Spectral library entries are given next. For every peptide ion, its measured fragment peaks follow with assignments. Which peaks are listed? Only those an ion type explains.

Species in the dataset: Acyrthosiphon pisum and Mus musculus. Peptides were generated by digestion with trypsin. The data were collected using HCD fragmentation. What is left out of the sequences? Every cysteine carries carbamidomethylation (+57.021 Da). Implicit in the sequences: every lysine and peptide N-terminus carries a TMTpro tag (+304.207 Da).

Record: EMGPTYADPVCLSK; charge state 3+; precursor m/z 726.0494
BEGIN PEAKS
136.076(72) (Imm-Y)
169.134(37) (int PV-CO)
185.092(5) (int DP-CO)
197.129(16) (int PV)
213.087(5) (int DP)
235.108(3) (int YA)
246.127(19) (int CL-CO)
274.122(6) (int CL)
305.215(10) (intact tag)
312.155(4) (int DPV)
350.135(8) (int YAD)
357.159(16) (int PVC)
361.154(3) (int CLS)
406.262(3) (a1+)
434.257(26) (b1+)
451.320(44) (y1+)
504.298(6) (y6++)
520.342(3) (y2-H2O+)
538.352(100) (y2+)
548.236(4) (int PTYAD)
565.298(23) (b2+)
604.309(3) (b3-H2O+)
622.319(43) (b3+)
651.436(41) (y3+)
792.425(7) (a5+)
802.409(37) (b5-H2O+)
811.467(57) (y4+)
820.420(48) (b5+)
910.532(9) (y5+)
955.488(8) (a6+)
965.473(5) (b6-H2O+)
983.484(14) (b6+)
1007.589(16) (y6+)
1054.521(17) (b7+)
1151.537(4) (b8-H2O+)
1169.548(65) (b8+)
END PEAKS
ID confidence: firm, 99%